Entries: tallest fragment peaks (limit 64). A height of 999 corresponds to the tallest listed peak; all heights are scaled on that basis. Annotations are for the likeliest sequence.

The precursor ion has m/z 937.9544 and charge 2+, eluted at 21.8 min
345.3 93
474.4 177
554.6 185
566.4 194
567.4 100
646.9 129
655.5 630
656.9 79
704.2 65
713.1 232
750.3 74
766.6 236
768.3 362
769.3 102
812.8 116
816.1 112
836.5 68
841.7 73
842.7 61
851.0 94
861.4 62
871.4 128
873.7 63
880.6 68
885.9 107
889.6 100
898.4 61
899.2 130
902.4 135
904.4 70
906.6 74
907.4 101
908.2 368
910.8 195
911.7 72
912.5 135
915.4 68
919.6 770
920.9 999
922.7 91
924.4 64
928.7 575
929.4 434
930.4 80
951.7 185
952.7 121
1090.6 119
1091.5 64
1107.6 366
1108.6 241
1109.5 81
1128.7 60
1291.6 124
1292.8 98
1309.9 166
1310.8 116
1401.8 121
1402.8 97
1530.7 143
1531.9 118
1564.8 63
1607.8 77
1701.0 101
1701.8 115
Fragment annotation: y3 +VAR at 345.3, y4 +E at 474.4, y6 +YE at 766.6, y7 +K[Carbamidomethyl] at 951.7, y8 +R at 1107.6, y8^2 at 554.6, y10 +SD at 1309.9, y10^2 at 655.5, y11^2 +D at 713.1, b5 at 566.4, b7 +SD at 768.3, b8 +R at 924.4, b11 +K[Carbamidomethyl]YE at 1401.8, b12 +E at 1530.7, b14 +VA at 1701.0, b14^2 at 851.0, y8-NH3 at 1090.6, y13-NH3 at 1607.8, b7-H2O at 750.3, b8-H2O at 906.6, b8-NH3 at 907.4, p-H2O^2 at 928.7, b7 M+1 at 769.3, y7 M+1 at 952.7, y8 M+1 at 1108.6, y10 M+1 at 1310.8, b11 M+1 at 1402.8, b12 M+1 at 1531.9, b14 M+1 at 1701.8
Call: HIAEDSDRK[Carbamidomethyl]YEEVAR
Conf.: fairly high, 85%
Calculated monoisotopic mass: 1873.8919 Da
Mass error: +1.3 ppm
Share of listed intensity explained: 49%
Cleavages seen: 8 of 14
Measured neutral mass: 1873.894 Da
Order taken from the database: H1-E4, S6-D7, Y10-E11, V13-A14

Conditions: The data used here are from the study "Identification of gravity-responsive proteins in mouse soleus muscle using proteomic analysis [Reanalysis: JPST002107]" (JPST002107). organism=Mus musculus. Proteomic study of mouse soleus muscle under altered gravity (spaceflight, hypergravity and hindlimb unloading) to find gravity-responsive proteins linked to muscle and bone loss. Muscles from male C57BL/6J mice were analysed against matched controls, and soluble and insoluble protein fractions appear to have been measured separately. Soleus muscle proteins, apparently split into soluble and insoluble fractions, tryptic digestion, LC-MS/MS data-dependent acquisition on LTQ Orbitrap Elite; Mascot search against UniProt, 1% FDR; label-free quantification in Progenesis. Conditions of this sample: strain: C57BL/6J; material: soleus muscle; treatment: hindlimb unloading. Protease used: trypsin. These spectra were measured on LTQ Orbitrap Elite. Fragments were measured at unit resolution, so match them within 0.5 m/z.